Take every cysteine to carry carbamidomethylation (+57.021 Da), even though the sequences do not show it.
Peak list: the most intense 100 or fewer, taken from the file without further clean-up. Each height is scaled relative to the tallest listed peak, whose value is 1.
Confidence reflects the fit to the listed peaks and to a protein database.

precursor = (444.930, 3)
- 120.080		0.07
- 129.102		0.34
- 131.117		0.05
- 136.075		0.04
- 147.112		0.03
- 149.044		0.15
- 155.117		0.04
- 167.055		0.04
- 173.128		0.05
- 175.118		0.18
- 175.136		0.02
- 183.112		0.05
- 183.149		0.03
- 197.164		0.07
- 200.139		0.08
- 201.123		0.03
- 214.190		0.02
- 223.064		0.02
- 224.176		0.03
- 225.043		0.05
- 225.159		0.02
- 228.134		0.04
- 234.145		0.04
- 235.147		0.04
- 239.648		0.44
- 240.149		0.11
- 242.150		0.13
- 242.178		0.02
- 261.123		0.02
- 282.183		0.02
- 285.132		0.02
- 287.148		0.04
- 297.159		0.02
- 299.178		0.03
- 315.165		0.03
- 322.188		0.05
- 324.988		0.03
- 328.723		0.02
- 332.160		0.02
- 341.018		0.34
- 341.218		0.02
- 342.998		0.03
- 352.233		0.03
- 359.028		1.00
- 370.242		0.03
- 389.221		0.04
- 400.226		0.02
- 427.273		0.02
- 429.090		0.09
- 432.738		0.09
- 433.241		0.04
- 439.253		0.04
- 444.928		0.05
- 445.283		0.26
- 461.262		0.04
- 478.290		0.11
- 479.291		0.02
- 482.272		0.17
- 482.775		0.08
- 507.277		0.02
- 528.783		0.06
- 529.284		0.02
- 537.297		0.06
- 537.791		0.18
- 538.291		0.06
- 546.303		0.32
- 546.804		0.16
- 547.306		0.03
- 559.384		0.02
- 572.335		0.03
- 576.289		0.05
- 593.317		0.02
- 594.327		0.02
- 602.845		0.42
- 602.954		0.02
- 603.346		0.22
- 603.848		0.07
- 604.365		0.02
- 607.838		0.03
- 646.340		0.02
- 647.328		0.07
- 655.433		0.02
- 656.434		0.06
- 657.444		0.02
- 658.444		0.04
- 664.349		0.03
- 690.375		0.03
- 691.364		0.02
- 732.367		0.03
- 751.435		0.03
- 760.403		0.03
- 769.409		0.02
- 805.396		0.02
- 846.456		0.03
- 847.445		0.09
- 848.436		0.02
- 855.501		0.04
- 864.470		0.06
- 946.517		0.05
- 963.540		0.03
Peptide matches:
* KLQVSLADFRR, 99%
Mods: none; Bond coverage: 9 of 10
Peak assignments: 120.080 = immonium F; 173.128 = internal SL-CO; 175.118 = y1; 183.112 = internal SL-H2O; 200.139 = internal QV-CO; 201.123 = internal SL; 214.190 = a2; 224.176 = b2-H2O; 225.159 = b2-NH3; 228.134 = internal QV; 239.648 = y3(2+); 240.149 = y3(2+) 13C; 242.150 = internal LQ; 297.159 = y4(2+); 315.165 = internal QVS; 341.218 = internal LQV; 352.233 = b3-H2O; 370.242 = b3; 389.221 = y6(2+); 432.738 = y7(2+); 433.241 = y7(2+) 13C; 439.253 = precursor-NH3(3+); 444.928 = precursor(3+); 461.262 = y3-NH3; 478.290 = y3; 479.291 = y3 13C; 482.272 = y8(2+); 482.775 = y8(2+) 13C; 537.297 = y9-H2O(2+); 537.791 = y9-NH3(2+); 538.291 = y9-NH3(2+) 13C; 546.303 = y9(2+); 546.804 = y9(2+) 13C; 547.306 = y9(2+) 13C2; 576.289 = y4-NH3; 593.317 = y4; 602.845 = y10(2+); 603.346 = y10(2+) 13C; 603.848 = y10(2+) 13C2; 646.340 = y5-H2O; 647.328 = y5-NH3; 664.349 = y5; 760.403 = y6-NH3; 846.456 = y7-H2O; 847.445 = y7-NH3; 855.501 = b8; 864.470 = y7; 946.517 = y8-NH3; 963.540 = y8

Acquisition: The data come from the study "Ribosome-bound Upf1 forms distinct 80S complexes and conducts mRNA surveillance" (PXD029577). The sample was taken from Saccharomyces cerevisiae. Sample conditions: method: Orbitrap Fusion Lumos, C-terminal FLAG tag dataset. For digestion, trypsin was used.